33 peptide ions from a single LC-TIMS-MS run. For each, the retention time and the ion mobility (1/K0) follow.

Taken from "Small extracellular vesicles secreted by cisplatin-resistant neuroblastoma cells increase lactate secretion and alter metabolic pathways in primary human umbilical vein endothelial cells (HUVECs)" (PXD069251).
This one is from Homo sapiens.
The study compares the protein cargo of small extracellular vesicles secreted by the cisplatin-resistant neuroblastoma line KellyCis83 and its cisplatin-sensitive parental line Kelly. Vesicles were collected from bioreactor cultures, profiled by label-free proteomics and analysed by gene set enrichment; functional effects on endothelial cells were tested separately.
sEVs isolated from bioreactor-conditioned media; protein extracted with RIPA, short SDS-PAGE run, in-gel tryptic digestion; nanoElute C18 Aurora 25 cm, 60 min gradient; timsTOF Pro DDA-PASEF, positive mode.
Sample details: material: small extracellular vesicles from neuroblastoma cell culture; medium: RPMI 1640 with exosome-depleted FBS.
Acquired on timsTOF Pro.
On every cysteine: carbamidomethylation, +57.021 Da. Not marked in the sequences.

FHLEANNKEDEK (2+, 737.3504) RT 10.2 min; 1/K0 = 0.994
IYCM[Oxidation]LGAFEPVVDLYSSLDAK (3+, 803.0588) RT 57.1 min; 1/K0 = 1.046
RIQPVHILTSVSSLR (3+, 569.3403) RT 30.1 min; 1/K0 = 0.864
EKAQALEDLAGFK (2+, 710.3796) RT 29.5 min; 1/K0 = 0.974
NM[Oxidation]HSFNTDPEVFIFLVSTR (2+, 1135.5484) RT 51.1 min; 1/K0 = 1.232
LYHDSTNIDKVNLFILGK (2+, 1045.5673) RT 38.2 min; 1/K0 = 1.231
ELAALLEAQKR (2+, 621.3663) RT 24.8 min; 1/K0 = 0.960
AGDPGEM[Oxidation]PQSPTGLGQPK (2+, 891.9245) RT 17.9 min; 1/K0 = 1.069
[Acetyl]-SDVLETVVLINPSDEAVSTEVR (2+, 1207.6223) RT 54.0 min; 1/K0 = 1.283
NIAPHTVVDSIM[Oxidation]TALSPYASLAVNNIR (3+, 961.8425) RT 53.8 min; 1/K0 = 1.189
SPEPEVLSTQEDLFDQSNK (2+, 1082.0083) RT 37.2 min; 1/K0 = 1.186
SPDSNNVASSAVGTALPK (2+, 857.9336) RT 26.0 min; 1/K0 = 1.120
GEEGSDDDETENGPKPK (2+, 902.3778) RT 9.3 min; 1/K0 = 1.052
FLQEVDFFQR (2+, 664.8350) RT 42.3 min; 1/K0 = 0.934
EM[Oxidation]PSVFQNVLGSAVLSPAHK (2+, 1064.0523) RT 43.1 min; 1/K0 = 1.197
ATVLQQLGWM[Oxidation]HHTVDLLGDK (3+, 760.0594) RT 38.9 min; 1/K0 = 0.945
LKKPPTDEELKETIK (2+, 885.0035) RT 15.0 min; 1/K0 = 1.072
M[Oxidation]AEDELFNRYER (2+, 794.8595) RT 23.2 min; 1/K0 = 1.041
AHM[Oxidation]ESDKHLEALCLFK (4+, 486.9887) RT 25.1 min; 1/K0 = 0.813
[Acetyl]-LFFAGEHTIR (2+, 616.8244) RT 39.1 min; 1/K0 = 0.960
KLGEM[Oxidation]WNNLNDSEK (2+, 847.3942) RT 19.3 min; 1/K0 = 1.051
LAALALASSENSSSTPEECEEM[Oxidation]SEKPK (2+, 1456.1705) RT 25.7 min; 1/K0 = 1.382
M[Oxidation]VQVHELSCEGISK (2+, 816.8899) RT 18.5 min; 1/K0 = 1.059
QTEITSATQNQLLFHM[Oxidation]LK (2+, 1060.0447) RT 32.7 min; 1/K0 = 1.244
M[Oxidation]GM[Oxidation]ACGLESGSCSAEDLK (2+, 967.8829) RT 19.6 min; 1/K0 = 1.107
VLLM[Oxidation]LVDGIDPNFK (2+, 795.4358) RT 48.6 min; 1/K0 = 1.057
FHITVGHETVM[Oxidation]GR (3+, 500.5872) RT 18.1 min; 1/K0 = 0.808
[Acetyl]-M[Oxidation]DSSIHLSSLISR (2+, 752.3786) RT 36.5 min; 1/K0 = 1.027
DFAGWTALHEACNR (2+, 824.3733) RT 31.3 min; 1/K0 = 1.091
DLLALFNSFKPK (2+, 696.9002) RT 53.5 min; 1/K0 = 1.035
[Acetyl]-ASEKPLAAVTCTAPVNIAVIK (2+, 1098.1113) RT 43.7 min; 1/K0 = 1.254
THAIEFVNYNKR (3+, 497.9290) RT 16.2 min; 1/K0 = 0.804
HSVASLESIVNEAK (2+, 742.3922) RT 29.5 min; 1/K0 = 1.001